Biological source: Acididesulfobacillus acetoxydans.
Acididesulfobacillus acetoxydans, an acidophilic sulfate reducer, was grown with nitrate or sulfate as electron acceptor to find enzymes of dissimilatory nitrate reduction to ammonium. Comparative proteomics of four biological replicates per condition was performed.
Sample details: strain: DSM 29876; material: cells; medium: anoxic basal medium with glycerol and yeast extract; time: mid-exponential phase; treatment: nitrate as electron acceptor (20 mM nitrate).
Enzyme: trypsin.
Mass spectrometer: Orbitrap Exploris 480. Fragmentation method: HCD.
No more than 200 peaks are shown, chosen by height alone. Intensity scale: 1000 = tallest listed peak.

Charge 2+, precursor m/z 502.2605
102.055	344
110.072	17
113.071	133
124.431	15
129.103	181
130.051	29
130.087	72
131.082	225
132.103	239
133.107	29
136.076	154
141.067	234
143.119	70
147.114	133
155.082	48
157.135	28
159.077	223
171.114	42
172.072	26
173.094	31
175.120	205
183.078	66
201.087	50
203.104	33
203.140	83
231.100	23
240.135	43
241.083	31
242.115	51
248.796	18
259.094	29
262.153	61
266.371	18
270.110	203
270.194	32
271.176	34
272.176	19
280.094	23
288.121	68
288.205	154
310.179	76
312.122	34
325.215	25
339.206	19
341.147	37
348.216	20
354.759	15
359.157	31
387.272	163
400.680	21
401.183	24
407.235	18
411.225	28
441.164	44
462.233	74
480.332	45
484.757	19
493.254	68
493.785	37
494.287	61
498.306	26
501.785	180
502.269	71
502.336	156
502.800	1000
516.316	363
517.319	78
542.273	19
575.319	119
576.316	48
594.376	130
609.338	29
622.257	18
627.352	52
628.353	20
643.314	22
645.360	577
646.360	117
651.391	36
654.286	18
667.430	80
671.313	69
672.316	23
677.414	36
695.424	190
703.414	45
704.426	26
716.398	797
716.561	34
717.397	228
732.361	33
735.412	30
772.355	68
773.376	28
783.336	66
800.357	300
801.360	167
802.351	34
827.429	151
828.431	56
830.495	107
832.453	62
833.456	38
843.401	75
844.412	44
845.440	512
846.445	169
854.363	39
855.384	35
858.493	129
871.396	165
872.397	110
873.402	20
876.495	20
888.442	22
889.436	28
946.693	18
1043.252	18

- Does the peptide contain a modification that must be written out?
  No, none.

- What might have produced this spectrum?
  GTEAEEVIR
Certainty: 0.99
Close rivals: none in contention

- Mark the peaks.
  imm(E) at 102.055; a2 at 131.082; b2-18 at 141.067; b2 at 159.077; EA-28 internal at 173.094; y1 at 175.120; EA-18 internal at 183.078; EA internal at 201.087; TE-28 internal at 203.104; TE internal at 231.100; EE-18 internal at 241.083; EE internal at 259.094; b3-18 at 270.110; y2-18 at 270.194; y2-17 at 271.176; b3 at 288.121; y2 at 288.205; b4-18 at 341.147; b4 at 359.157; y3 at 387.272; precursor-18(2+) at 493.254; y4-18 at 498.306; y4 at 516.316; y4 13C at 517.319; y5-18 at 627.352; y5-18 13C at 628.353; y5 at 645.360; y5 13C at 646.360; y6 at 716.398; y6 13C at 717.397; y7-18 at 827.429; y7-18 13C at 828.431; y7 at 845.440; y7 13C at 846.445
Likely interfering peptide: NGVRDEEAL [z=2] - y1 at 132.103; b2 at 172.072; y2 at 203.140; b5 at 542.273; b6 at 671.313; y6 at 732.361; b7 at 800.357; b8 at 871.396; y8 at 888.442